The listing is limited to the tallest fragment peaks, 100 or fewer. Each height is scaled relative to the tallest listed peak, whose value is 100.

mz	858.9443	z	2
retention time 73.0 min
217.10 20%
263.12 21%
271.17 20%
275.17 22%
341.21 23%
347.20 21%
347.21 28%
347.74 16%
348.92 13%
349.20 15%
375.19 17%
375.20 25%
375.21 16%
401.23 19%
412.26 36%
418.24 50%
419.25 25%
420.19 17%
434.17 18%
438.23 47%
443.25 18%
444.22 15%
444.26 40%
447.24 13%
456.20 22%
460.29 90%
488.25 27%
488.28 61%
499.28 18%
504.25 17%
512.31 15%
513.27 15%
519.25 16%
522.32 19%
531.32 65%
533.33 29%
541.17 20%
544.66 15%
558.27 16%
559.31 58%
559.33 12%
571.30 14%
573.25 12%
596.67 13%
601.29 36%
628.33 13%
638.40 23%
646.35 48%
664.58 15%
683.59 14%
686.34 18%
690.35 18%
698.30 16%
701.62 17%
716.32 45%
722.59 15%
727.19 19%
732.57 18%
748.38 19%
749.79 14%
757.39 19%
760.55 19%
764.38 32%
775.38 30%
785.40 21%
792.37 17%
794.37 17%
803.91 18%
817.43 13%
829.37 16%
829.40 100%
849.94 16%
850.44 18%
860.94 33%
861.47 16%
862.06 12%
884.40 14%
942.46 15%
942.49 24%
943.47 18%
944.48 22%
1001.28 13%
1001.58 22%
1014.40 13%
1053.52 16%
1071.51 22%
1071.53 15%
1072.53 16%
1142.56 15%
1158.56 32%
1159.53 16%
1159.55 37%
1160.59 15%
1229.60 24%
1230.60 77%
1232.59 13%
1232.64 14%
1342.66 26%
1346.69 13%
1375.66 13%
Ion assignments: 275.17 [y2], 438.23 [y3], 601.29 [y4], 716.32 [y5], 829.40 [y6], 942.49 [y7], 1071.53 [y8], 1158.56 [y9], 1229.60 [y10], 1342.66 [y11], 785.40 [y14(2+)], 375.20 [b4], 488.28 [b5], 559.33 [b6], 646.35 [b7], 775.38 [b8], 1001.58 [b10], 698.30 [y5-H2O], 1053.52 [y8-H2O], 748.38 [y13-NH3(2+)], 628.33 [b7-H2O], 757.39 [b8-H2O], 347.21 [a4], 460.29 [a5], 531.32 [a6], 849.94 [parent-H2O(2+)], 850.44 [parent-NH3(2+)], 341.21 [int(GGLL)], 1072.53 [y8 isotope], 1159.55 [y9 isotope]
ID: FGGLLASEILDYYQK (90%)
Molecular formula: C81H121N17O24; Mass error: -1.7 ppm; Explained intensity: 41%; Bonds covered: 11 of 14; Order taken from the database: G2-L4, Q14-K15

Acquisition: The digest was prepared with trypsin. Tandem mass spectra were obtained on timsTOF Pro.